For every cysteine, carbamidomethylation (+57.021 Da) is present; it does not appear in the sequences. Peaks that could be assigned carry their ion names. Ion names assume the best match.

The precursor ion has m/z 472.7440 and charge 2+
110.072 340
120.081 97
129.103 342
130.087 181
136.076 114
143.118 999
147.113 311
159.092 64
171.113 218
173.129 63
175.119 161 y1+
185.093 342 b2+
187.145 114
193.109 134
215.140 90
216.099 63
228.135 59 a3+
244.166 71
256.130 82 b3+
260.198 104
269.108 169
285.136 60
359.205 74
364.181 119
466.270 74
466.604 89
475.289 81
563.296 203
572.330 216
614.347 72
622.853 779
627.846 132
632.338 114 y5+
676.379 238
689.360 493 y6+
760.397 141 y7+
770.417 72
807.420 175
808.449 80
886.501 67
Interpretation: (ac)-AAAGSEQLR (0.99)
Chemical formula: C38H65N13O15
Monoisotopic mass: 943.4723 Da
Explained intensity: 19%
Neutral mass: 943.473 Da
Order taken from the database: A1-A2, S5-L8

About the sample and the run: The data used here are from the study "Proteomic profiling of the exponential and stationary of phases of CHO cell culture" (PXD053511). The analysed material came from Cricetulus griseus. Sample conditions: strain: CHO-K1GS (non-antibody producing); material: cell pellet; medium: CD FortiCHO with 4 mM L-glutamine; treatment: cycloheximide before harvest; dose: 100 µg/ml for 5 min; time: 96 h (exponential phase). Proteolysis was carried out with trypsin. Spectra were recorded on Orbitrap Eclipse using HCD fragmentation.